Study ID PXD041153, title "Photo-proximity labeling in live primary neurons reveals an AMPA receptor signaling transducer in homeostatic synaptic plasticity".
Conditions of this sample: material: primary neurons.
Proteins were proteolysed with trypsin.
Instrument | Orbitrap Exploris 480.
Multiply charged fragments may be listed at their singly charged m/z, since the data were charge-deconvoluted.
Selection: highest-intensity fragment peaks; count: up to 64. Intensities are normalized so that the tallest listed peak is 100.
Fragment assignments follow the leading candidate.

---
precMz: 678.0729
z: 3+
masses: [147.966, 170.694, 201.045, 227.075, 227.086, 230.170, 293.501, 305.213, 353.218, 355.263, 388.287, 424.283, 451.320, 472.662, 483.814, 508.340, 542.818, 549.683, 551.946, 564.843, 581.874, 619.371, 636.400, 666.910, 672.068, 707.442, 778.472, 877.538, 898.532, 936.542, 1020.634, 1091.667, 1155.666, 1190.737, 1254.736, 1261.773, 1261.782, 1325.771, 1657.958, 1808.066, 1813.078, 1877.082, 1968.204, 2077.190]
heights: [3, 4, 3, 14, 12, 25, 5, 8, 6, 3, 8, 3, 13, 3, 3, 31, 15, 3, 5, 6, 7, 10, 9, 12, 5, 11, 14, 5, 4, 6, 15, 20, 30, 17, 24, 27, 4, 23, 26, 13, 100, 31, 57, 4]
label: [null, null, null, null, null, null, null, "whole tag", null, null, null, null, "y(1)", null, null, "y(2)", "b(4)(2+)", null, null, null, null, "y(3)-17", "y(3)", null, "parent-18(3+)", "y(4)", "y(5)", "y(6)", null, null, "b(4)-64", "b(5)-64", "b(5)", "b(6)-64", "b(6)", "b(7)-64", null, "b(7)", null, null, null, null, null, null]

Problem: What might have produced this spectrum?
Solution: [TMTpro]-K[TMTpro]AM[Oxidation]EAVAAQGK[TMTpro] (99%)

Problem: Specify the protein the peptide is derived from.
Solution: Phosphoglycerate mutase 2 (Pgam2, P16290), residues 241 to 251; number of other genes with the same peptide: 1.

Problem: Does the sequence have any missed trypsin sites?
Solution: The missed-cleavage count is 1, with no cut after K1.

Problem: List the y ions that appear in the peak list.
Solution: y1, y2, y3, y4, y5 and y6.

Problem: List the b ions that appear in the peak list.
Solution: b4, b5, b6 and b7.